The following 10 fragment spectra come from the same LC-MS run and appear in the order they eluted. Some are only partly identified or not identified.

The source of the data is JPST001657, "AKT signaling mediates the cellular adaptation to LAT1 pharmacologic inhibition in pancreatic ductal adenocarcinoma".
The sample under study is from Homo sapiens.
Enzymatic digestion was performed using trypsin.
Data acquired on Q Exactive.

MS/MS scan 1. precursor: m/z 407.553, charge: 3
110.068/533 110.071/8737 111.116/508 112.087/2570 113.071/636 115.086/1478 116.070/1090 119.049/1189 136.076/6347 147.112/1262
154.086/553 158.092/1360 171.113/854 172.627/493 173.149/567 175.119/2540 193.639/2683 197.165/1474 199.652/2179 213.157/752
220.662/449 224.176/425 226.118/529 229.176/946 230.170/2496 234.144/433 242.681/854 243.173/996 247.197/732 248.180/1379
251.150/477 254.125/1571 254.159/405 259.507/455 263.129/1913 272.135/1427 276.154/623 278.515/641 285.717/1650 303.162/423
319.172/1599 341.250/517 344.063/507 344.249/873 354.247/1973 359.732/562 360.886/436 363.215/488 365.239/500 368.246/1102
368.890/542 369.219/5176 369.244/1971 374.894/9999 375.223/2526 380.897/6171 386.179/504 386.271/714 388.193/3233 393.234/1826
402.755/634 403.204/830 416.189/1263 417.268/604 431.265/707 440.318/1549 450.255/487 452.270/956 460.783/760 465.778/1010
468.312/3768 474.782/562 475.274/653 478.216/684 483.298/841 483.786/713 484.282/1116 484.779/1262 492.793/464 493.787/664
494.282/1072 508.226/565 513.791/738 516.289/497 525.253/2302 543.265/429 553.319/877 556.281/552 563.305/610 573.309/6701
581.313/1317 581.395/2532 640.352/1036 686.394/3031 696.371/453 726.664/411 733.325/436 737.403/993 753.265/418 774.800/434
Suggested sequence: (+229.16)-RVLHS(+79.97)GSR
Estimated probability: 99%
What each peak is: y1 at 175.119, y3 at 319.172, b1 at 386.271, b1^2+ at 193.639, b2^2+ at 243.173, b4^2+ at 368.246, y1-NH3 at 158.092, y4-H3PO4 at 388.193, y5-H3PO4 at 525.253, y5-H3PO4^2+ at 263.129, y7-H3PO4 at 737.403, b2-NH3 at 468.312, b3-NH3 at 581.395, b4-NH3^2+ at 359.732, b5-H3PO4^2+ at 402.755, b6-H3PO4^2+ at 431.265, b7-H3PO4^2+ at 474.782, parent-H3PO4^3+ at 374.894, H immonium at 110.071, R-NH3 immonium at 112.087, cleaved tag at 230.170

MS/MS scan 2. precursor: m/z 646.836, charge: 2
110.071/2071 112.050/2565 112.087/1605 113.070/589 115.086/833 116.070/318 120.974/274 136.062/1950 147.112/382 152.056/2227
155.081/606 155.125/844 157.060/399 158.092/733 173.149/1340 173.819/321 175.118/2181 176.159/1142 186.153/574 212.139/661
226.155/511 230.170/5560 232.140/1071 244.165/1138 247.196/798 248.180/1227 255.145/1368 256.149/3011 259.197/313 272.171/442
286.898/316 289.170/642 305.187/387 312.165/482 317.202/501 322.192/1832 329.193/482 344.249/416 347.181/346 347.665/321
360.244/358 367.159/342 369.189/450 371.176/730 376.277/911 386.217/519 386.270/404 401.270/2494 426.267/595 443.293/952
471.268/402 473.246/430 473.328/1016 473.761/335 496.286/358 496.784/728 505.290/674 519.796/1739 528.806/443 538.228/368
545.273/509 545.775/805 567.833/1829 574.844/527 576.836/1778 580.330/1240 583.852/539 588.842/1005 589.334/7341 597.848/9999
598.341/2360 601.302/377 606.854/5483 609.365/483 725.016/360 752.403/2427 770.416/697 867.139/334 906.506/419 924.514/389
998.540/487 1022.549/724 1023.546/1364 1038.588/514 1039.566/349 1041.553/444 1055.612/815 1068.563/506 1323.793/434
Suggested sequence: (+229.16)-GRPS(+79.97)LSGGPR
Estimated probability: 98%
What each peak is: y1 at 175.118, y2 at 272.171, y3 at 329.193, y4 at 386.217, y5 at 473.246, b2 at 443.293, y1-NH3 at 158.092, y2-NH3 at 255.145, y3-NH3 at 312.165, y4-NH3 at 369.189, y8-H3PO4 at 752.403, b2-NH3 at 426.267, b4-H3PO4 at 609.365, a1 at 259.197, parent-H3PO4^2+ at 597.848, R-NH3 immonium at 112.087, cleaved tag at 230.170

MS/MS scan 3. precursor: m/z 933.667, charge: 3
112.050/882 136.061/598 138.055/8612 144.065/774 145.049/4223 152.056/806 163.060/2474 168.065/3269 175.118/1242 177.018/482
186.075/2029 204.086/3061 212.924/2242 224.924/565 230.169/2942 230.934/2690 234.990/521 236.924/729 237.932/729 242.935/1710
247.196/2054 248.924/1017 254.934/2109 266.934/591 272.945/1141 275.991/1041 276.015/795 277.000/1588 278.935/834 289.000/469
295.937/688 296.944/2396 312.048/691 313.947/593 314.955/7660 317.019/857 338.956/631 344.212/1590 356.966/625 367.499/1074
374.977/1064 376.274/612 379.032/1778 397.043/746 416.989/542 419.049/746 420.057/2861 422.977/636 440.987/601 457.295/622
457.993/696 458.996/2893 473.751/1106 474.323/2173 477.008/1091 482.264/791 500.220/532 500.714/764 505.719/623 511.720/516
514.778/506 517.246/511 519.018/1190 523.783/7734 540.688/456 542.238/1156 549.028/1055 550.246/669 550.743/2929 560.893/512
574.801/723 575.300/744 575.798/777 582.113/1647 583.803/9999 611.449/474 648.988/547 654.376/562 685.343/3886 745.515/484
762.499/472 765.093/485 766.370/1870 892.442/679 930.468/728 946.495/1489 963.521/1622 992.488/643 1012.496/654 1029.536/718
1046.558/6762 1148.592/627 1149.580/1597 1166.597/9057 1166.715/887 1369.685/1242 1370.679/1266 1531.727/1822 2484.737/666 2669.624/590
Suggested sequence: unidentified

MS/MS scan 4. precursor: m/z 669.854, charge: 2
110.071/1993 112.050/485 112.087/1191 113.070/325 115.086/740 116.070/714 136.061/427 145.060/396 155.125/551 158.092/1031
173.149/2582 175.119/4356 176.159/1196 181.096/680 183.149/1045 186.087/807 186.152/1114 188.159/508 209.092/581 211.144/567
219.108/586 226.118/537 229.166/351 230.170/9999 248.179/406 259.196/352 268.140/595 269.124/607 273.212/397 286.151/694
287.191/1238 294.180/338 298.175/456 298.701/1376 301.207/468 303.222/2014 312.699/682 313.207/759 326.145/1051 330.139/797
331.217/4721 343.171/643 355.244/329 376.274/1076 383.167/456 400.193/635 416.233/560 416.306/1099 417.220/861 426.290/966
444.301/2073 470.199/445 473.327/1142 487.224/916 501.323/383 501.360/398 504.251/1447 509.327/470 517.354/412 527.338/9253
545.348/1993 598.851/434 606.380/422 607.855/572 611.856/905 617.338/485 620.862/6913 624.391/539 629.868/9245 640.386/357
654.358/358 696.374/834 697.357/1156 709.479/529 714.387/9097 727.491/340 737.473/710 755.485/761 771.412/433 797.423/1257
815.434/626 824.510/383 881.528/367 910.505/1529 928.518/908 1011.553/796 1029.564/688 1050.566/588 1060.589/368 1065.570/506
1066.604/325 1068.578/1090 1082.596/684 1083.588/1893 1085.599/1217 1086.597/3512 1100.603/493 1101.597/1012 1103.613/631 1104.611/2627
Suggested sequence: (+229.16)-TLT(+79.97)PISGGQR
Estimated probability: 99%
What each peak is: y1 at 175.119, y4 at 417.220, y5 at 504.251, y6 at 617.338, y7 at 714.387, b1 at 331.217, b2 at 444.301, y1-NH3 at 158.092, y2-NH3 at 286.151, y3-NH3 at 343.171, y4-NH3 at 400.193, y5-NH3 at 487.224, y7-H2O at 696.374, y7-NH3 at 697.357, y8-H3PO4 at 797.423, y9-H3PO4 at 910.505, b2-H2O at 426.290, b3-H3PO4 at 527.338, b4-H3PO4 at 624.391, b5-H3PO4 at 737.473, b6-H3PO4 at 824.510, b7-H3PO4 at 881.528, b9-H3PO4 at 1066.604, a1 at 303.222, a2 at 416.306, parent-H3PO4^2+ at 620.862, internal-SG at 145.060, internal-PI-CO at 183.149, internal-GQ at 186.087, internal-PI at 211.144, internal-PIS at 298.175, internal-SGGQ at 330.139, R-NH3 immonium at 112.087, cleaved tag at 230.170

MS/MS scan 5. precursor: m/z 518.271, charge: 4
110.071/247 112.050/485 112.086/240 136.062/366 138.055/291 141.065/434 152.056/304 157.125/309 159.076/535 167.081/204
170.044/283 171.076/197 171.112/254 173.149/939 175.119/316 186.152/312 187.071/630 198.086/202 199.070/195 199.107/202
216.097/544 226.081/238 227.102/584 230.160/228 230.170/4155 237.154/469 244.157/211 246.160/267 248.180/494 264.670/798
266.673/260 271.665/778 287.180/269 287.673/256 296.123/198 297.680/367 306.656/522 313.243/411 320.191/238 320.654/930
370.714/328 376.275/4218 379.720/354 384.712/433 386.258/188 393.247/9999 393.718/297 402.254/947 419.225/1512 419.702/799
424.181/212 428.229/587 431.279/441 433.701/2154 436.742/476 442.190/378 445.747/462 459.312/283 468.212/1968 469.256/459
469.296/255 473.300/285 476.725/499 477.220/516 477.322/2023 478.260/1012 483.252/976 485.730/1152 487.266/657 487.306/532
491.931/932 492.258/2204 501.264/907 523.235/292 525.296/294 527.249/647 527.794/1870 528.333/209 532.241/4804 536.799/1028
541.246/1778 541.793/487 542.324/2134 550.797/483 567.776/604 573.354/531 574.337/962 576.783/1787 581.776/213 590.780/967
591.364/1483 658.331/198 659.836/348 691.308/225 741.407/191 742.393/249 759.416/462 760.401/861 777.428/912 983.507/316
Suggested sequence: (+229.16)-SRS(+79.97)PESQVIGENTK(+229.16)
Estimated probability: 98%
What each peak is: y1 at 376.275, y2 at 477.322, y3 at 591.364, y5 at 777.428, b2 at 473.300, b2^2+ at 237.154, b3^2+ at 320.654, b5^2+ at 433.701, b6^2+ at 477.220, b7^2+ at 541.246, b8^2+ at 590.780, y2-H2O at 459.312, y2-H2O^2+ at 230.160, y3-H2O at 573.354, y3-NH3 at 574.337, y3-H2O^2+ at 287.180, y3-NH3^2+ at 287.673, y5-H2O at 759.416, y5-NH3 at 760.401, b3-H3PO4 at 542.324, b3-H3PO4^2+ at 271.665, b4-H3PO4^2+ at 320.191, b5-H3PO4^2+ at 384.712, b6-H3PO4^2+ at 428.229, b6-H2O^2+ at 468.212, b7-H3PO4 at 983.507, b7-H3PO4^2+ at 492.258, b7-H2O^2+ at 532.241, b8-H3PO4^2+ at 541.793, b8-H2O^2+ at 581.776, internal-GE-CO at 159.076, internal-IG at 171.112, internal-GE at 187.071, internal-SQ-H2O at 198.086, internal-PE-CO at 199.107, internal-SQ at 216.097, internal-PE at 227.102, internal-PESQ at 442.190, R-NH3 immonium at 112.086, cleaved tag at 230.170

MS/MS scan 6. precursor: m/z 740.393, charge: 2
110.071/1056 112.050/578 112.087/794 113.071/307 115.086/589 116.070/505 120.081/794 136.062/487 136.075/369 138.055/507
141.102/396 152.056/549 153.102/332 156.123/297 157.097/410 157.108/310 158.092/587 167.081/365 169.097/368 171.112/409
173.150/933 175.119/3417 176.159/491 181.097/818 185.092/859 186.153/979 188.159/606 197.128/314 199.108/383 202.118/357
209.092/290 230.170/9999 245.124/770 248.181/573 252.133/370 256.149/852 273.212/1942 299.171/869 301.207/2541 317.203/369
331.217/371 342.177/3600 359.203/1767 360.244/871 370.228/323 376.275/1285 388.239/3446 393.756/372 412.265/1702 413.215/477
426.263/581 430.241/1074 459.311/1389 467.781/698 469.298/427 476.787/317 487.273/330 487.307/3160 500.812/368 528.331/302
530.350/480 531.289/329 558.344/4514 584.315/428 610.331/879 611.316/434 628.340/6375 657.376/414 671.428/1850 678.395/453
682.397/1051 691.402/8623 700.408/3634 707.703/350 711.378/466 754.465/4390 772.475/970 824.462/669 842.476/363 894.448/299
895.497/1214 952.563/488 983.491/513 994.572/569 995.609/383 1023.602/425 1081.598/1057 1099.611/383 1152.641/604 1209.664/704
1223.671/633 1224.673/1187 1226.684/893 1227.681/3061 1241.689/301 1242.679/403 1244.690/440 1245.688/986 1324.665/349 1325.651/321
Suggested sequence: (+229.16)-ASVALT(+79.97)PTAPSR
Estimated probability: 99%
What each peak is: y1 at 175.119, y3 at 359.203, y4 at 430.241, y5 at 531.289, y6 at 628.340, b1 at 301.207, b2 at 388.239, b3 at 487.307, b4 at 558.344, b5 at 671.428, y1-H2O at 157.108, y1-NH3 at 158.092, y2-NH3 at 245.124, y3-NH3 at 342.177, y4-NH3 at 413.215, y6-H2O at 610.331, y6-NH3 at 611.316, y7-H3PO4 at 711.378, y8-H3PO4 at 824.462, y9-H3PO4 at 895.497, y10-H3PO4 at 994.572, y11-H3PO4 at 1081.598, b2-H2O at 370.228, b3-H2O at 469.298, b6-H3PO4 at 754.465, b8-H3PO4 at 952.563, b9-H3PO4 at 1023.602, a1 at 273.212, a2 at 360.244, a3 at 459.311, a4 at 530.350, parent-H3PO4^2+ at 691.402, internal-AP-CO at 141.102, internal-PS-CO at 157.097, internal-PS-H2O at 167.081, internal-AP at 169.097, internal-VA at 171.112, internal-PT-H2O at 181.097, internal-PS at 185.092, internal-PT at 199.108, R-NH3 immonium at 112.087, cleaved tag at 230.170

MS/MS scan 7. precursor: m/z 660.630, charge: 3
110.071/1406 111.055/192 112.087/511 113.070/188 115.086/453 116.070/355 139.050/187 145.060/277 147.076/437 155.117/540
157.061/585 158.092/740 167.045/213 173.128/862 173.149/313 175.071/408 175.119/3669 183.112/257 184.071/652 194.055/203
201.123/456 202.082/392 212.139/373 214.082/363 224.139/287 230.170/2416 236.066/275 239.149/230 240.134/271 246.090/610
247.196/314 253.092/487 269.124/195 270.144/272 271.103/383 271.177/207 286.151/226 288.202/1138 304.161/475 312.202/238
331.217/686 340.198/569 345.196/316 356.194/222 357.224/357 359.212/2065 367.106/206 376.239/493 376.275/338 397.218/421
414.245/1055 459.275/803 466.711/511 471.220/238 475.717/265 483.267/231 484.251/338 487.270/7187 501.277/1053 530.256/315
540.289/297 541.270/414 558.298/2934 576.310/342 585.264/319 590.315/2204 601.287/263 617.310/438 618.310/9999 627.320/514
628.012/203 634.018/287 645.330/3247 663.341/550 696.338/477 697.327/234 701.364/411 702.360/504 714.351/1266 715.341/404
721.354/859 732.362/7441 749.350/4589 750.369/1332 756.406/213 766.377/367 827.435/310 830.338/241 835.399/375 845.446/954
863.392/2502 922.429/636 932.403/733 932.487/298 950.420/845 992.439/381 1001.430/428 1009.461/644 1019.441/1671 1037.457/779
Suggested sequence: (+229.16)-EQMMNSSISSGSGS(+79.97)LR
Estimated probability: 90%
Alternative assignments: (+229.16)-EQMMNSSISSGS(+79.97)GSLR - 5%
The peaks do not settle the modification site.
What each peak is (best match): y1 at 175.119, y2 at 288.202, y8 at 830.338, b1 at 359.212, b2 at 487.270, b3 at 618.310, b4 at 749.350, b5 at 863.392, b6 at 950.420, b7 at 1037.457, y1-NH3 at 158.092, y2-NH3 at 271.177, y3-H3PO4 at 357.224, y4-H3PO4 at 414.245, y5-H3PO4 at 501.277, y6-H3PO4 at 558.298, y7-H3PO4 at 645.330, y8-H3PO4 at 732.362, y9-H3PO4 at 845.446, b3-NH3 at 601.287, b7-H2O at 1019.441, a1 at 331.217, a2 at 459.275, a3 at 590.315, a4 at 721.354, a5 at 835.399, a6 at 922.429, a7 at 1009.461, internal-SG at 145.060, internal-SS-CO at 147.076, internal-SS-H2O at 157.061, internal-SI-CO at 173.128, internal-SS at 175.071, internal-SI-H2O at 183.112, internal-NS-H2O at 184.071, internal-SI at 201.123, internal-NS at 202.082, internal-MN at 246.090, R-NH3 immonium at 112.087, cleaved tag at 230.170

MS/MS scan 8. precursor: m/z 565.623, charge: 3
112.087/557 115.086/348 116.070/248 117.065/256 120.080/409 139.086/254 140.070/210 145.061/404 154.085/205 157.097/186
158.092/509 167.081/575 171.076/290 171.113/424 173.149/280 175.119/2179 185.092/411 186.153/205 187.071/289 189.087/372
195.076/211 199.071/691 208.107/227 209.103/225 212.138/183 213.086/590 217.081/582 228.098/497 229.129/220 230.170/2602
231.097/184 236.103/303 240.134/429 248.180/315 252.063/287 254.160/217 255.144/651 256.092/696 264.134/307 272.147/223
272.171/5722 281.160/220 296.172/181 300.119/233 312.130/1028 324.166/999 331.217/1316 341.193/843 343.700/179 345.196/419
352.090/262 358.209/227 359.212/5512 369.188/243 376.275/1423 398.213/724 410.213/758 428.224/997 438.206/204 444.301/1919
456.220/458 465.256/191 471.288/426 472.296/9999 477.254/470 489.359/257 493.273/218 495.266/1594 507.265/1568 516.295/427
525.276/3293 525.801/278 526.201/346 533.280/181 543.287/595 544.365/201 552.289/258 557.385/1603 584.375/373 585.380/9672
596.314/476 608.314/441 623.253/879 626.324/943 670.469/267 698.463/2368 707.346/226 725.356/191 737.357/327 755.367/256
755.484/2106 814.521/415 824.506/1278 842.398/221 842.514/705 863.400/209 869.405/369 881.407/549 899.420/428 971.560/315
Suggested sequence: (+229.16)-ELILGSETPSS(+79.97)PR
Estimated probability: 98%
What each peak is: y1 at 175.119, y2 at 272.171, y4 at 526.201, y5 at 623.253, y5^2+ at 312.130, b1 at 359.212, b2 at 472.296, b3 at 585.380, b4 at 698.463, b5 at 755.484, b6 at 842.514, b7 at 971.560, y1-NH3 at 158.092, y2-H2O at 254.160, y2-NH3 at 255.144, y3-H3PO4 at 341.193, y4-H3PO4 at 428.224, y5-H3PO4 at 525.276, y6-H3PO4 at 626.324, y7-H3PO4 at 755.367, y8-H3PO4 at 842.398, y9-H3PO4 at 899.420, b6-H2O at 824.506, a1 at 331.217, a2 at 444.301, a3 at 557.385, a4 at 670.469, a6 at 814.521, internal-GS-CO at 117.065, internal-GS at 145.061, internal-PS-CO at 157.097, internal-PS-H2O at 167.081, internal-LG at 171.113, internal-PS at 185.092, internal-SE-CO at 189.087, internal-SE-H2O at 199.071, internal-ET-H2O at 213.086, internal-SE at 217.081, internal-ET at 231.097, internal-PSS(+79.97) at 352.090, R-NH3 immonium at 112.087, cleaved tag at 230.170

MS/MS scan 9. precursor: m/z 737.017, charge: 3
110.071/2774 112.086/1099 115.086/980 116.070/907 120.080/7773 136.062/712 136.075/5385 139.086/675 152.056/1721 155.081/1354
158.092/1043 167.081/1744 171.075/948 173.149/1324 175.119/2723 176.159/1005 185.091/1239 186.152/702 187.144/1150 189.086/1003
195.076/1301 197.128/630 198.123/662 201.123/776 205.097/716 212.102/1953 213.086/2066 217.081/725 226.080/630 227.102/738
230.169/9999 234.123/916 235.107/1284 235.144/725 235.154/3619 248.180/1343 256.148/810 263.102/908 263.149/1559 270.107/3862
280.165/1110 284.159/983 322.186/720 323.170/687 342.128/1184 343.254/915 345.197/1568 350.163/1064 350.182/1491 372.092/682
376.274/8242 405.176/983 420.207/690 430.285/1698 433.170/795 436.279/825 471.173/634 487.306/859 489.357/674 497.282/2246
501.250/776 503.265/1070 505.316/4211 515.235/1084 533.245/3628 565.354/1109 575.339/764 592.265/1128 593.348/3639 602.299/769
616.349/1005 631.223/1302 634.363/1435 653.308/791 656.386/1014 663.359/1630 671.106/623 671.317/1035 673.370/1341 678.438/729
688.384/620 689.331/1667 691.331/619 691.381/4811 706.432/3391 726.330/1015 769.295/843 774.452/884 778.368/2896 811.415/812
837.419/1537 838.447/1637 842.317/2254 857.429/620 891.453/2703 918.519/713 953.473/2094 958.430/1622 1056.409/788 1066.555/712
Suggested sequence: unassigned

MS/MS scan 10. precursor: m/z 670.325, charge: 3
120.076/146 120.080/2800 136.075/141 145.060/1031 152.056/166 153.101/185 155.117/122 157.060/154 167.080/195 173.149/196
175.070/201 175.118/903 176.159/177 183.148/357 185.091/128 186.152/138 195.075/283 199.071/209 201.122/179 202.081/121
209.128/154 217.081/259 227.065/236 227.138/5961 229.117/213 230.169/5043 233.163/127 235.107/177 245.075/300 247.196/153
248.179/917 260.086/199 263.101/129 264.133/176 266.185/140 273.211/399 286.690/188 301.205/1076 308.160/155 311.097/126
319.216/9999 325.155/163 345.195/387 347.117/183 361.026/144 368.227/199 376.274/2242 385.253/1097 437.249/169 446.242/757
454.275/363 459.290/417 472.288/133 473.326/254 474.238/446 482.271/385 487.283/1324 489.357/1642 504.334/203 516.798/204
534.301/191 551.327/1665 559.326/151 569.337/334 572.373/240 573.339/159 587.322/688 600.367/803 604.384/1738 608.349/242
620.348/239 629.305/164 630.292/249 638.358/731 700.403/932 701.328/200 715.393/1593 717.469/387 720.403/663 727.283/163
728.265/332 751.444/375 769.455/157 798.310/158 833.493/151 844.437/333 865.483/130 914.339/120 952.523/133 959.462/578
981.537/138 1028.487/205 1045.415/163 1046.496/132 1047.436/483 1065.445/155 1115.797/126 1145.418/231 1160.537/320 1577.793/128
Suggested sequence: (+229.16)-AWLDEDSNLS(+79.97)PSPLR
Estimated probability: 65%
Alternative assignments: (+229.16)-AWLDEDSNLSPS(+79.97)PLR - 30%
The peaks do not settle the modification site.
What each peak is (best match): y1 at 175.118, y3 at 385.253, y4 at 472.288, y5 at 569.337, b1 at 301.205, b2 at 487.283, b3 at 600.367, b4 at 715.393, b5 at 844.437, b6 at 959.462, b7 at 1046.496, b8 at 1160.537, y3-NH3 at 368.227, y4-H2O at 454.275, y5-H2O at 551.327, y6-H3PO4 at 638.358, y7-H3PO4 at 751.444, y8-H3PO4 at 865.483, y9-H3PO4 at 952.523, b7-H2O at 1028.487, a1 at 273.211, a2 at 459.290, a3 at 572.373, cleaved tag at 230.169